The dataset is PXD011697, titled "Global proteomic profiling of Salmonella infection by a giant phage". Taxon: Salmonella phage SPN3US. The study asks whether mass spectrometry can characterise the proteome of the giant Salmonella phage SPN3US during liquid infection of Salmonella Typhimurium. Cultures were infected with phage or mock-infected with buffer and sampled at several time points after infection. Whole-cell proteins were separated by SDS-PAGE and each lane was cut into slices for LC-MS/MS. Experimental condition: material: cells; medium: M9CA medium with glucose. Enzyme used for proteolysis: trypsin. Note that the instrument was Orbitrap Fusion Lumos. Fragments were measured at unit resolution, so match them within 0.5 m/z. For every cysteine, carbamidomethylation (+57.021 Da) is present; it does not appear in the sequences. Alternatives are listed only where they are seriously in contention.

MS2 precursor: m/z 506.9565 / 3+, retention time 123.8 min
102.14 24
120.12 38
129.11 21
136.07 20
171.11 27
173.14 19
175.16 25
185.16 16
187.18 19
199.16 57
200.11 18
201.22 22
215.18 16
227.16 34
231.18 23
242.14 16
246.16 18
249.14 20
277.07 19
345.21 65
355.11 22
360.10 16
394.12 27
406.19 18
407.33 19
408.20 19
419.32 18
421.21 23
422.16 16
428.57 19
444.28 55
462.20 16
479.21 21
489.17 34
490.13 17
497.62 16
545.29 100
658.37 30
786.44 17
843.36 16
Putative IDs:
1. LLQFEETLTVVAR (almost certain)
Mods: none
Calculated monoisotopic mass: 1517.8453 Da
Precursor error: +1.5 ppm
Matched intensity: 45%
Backbone bonds with an ion: 8 of 12
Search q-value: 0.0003
Peaks accounted for: Imm-F (120.12), y3++ (173.14), y1+ (175.16), a2+ (199.16), b2+ (227.16), y2+ (246.16), y3+ (345.21), b3+ (355.11), y4+ (444.28), y5+ (545.29), y6+ (658.37)